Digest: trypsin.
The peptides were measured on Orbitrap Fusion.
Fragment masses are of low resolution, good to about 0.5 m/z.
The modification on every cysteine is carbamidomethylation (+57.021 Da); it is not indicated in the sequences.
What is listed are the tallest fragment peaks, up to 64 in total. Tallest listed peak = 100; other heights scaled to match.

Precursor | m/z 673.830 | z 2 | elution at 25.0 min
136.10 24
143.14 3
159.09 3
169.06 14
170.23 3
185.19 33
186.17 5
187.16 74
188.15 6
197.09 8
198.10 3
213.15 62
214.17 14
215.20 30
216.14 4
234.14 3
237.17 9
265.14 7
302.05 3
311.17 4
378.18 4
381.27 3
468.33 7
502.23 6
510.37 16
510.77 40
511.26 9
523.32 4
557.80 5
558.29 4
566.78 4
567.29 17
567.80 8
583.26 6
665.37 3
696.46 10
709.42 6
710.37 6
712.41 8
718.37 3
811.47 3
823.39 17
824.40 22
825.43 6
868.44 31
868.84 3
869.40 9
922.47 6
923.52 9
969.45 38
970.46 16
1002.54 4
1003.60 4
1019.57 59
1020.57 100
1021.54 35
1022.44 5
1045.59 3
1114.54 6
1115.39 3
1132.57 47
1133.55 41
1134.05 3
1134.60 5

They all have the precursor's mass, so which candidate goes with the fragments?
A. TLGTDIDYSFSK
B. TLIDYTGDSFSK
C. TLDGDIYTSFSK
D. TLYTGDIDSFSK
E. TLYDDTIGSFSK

The answer is D, TLYTGDIDSFSK. Ion matches (b and y): 6 for A, 9 for B, 7 for C, 12 for D and 9 for E.

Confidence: 99%
Annotation:
136.10: immonium Y
187.16: a2
197.09: b2-H2O
215.20: b2
234.14: y2
378.18: b3
381.27: y3
468.33: y4
566.78: y10++
583.26: y5
696.46: y6
811.47: y7
868.44: y8
969.45: y9
970.46: y9 iso1
1114.54: y10-H2O
1115.39: y10-H2O iso1
1132.57: y10
1133.55: y10 iso1